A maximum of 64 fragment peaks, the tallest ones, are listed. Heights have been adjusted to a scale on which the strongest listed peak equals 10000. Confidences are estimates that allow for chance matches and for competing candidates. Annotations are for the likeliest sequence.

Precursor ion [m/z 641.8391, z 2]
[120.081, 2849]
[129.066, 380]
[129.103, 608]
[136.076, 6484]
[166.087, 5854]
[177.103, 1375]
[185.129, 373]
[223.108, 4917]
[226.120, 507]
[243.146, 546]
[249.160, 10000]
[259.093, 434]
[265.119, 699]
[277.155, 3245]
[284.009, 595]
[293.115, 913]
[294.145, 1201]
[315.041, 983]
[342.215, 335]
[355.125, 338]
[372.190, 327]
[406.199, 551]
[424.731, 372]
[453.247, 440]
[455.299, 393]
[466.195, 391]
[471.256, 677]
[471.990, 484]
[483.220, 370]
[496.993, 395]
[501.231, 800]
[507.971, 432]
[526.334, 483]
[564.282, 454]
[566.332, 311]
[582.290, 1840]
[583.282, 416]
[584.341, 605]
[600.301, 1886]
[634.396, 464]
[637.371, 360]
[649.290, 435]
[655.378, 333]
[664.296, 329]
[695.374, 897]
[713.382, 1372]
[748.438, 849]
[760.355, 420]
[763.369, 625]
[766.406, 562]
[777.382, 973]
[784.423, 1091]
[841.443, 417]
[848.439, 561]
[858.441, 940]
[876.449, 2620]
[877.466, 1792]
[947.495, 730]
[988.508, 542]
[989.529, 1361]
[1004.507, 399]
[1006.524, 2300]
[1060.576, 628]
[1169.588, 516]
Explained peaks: y(1) 166.087, y(2) 223.108, y(3) 294.145, y(6) 634.396, y(7) 748.438, y(9) 1006.524, y(10) 1169.588, b(2) 277.155, b(3) 406.199, b(5) 649.290, b(6) 777.382, b(7) 876.449, b(8) 989.529, b(9) 1060.576, y(9)-H2O 988.508, b(6)-NH3 760.355, b(7)-H2O 858.441, a(2) 249.160, internal AG 129.066, internal IA 185.129, internal NK 243.146, internal EE 259.093, internal YE-CO 265.119, internal YE 293.115, internal NKV 342.215, internal ENK 372.190, internal NKVI 455.299, internal ENKV 471.256, internal EENK 501.231, imm. F 120.081, imm. Y 136.076
Top candidate: LYEENKVIAGF
Match probability: 0.99
Modified residues: none | Chemical formula: C60H91N13O18 | Calculated monoisotopic mass: 1281.6605 Da | Precursor error: +2.4 ppm | Share of listed intensity explained: 70%

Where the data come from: Source species: Homo sapiens. The data were collected using HCD fragmentation.